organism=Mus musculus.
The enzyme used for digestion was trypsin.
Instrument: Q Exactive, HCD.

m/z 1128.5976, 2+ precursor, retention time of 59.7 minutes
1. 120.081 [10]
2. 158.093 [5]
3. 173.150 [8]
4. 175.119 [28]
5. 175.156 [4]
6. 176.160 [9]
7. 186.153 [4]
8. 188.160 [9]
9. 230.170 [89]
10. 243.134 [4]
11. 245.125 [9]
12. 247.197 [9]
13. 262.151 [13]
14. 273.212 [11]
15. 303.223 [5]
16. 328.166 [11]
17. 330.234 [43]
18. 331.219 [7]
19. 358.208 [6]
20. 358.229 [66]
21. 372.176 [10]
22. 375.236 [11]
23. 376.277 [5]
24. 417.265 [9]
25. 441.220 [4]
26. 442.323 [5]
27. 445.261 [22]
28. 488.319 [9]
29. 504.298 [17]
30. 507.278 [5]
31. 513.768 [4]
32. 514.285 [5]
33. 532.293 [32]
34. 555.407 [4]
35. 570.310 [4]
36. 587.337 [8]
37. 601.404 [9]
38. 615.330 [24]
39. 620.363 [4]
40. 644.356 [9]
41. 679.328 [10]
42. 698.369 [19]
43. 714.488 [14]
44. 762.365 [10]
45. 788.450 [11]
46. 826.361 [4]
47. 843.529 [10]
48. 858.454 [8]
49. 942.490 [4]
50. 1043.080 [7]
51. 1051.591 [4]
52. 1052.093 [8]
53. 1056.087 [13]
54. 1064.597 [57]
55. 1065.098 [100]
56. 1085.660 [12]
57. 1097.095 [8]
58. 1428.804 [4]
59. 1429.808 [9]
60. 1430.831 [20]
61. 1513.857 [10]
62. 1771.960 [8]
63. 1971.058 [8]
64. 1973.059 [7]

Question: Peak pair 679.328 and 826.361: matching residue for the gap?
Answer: The spacing comes out at 147.033. That corresponds to methionine (M) with oxidation, residue mass 147.035.

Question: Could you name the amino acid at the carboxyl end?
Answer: R, arginine.

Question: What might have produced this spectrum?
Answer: (tmt)-QSSM(ox)M(ox)PFTLEELILLSR - secure

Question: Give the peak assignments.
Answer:
- cleaved tag, 230.17
- b1, 358.23
- a1, 330.23
- b3, 532.29
- y1, 175.12
- b4-CH4SO, 615.33
- b2, 445.26
- y12, 1430.83
- a3, 504.30
- y6, 714.49
- y2, 262.15
- y9, 1085.66
- y3, 375.24
- imm F, 120.08
- y7, 843.53
- int LEE, 372.18
- b5-CH4SO, 762.37
- y13-CH4SO, 1513.86
- b4, 679.33
- a2, 417.27
- y5, 601.40
- y2-NH3, 245.13
- y4, 488.32
- y3-NH3, 358.21
- y1-NH3, 158.09
- b3-H2O, 514.29
- b5, 826.36

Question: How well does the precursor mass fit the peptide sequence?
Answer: The m/z calculates to 1128.5945, so the error is +2.8 ppm.